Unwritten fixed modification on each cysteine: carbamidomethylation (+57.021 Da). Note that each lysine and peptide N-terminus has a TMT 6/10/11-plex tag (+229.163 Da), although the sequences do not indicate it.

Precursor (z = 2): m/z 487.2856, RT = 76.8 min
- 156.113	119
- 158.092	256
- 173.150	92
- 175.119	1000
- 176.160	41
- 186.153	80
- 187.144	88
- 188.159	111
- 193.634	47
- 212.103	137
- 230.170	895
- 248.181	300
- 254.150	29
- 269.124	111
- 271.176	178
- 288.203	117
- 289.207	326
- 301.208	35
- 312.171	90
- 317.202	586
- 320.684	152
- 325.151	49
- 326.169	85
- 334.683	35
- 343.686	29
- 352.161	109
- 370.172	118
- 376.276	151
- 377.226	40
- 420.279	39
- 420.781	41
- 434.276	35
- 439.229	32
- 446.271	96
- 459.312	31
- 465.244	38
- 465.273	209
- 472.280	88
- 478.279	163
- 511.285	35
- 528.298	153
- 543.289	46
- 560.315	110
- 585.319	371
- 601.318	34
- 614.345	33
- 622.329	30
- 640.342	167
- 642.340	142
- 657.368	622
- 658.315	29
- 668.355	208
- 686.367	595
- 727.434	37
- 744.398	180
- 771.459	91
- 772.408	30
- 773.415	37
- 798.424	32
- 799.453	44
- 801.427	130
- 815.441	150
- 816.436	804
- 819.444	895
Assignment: SPNGTIR
P(correct): 0.99
Elemental formula: C38[13C]4H73N12[15N]O13
Theoretical neutral mass: 972.5555 Da
Precursor mass error: +1.1 ppm
Intensity explained: 57%
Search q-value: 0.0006
Precursor neutral mass: 972.557 Da
Residues whose order the peaks leave open: none
What each peak is: 158.09 y1-NH3; 175.12 y1; 212.10 int(PN); 230.17 cleaved tag; 269.12 int(PNG); 271.18 y2-NH3; 288.20 y2; 289.21 a1; 317.20 b1; 370.17 int(PNGT); 446.27 y4; 478.28 parent-H2O^2; 528.30 b3; 543.29 y5-NH3; 560.32 y5; 585.32 b4; 640.34 y6-NH3; 657.37 y6; 668.36 b5-H2O; 686.37 b5; 771.46 a6; 799.45 b6

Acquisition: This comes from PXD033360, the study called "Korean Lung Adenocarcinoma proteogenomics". Sample from Homo sapiens. Sample details: material: lung tissue; clinical group: never-smoker lung adenocarcinoma without EGFR or ALK alteration; extract: tryptic peptides, high-pH reversed-phase fraction, global proteome; fraction: 9. Digestion enzyme: trypsin. Peptides were fragmented with HCD and the spectra were recorded on Q Exactive.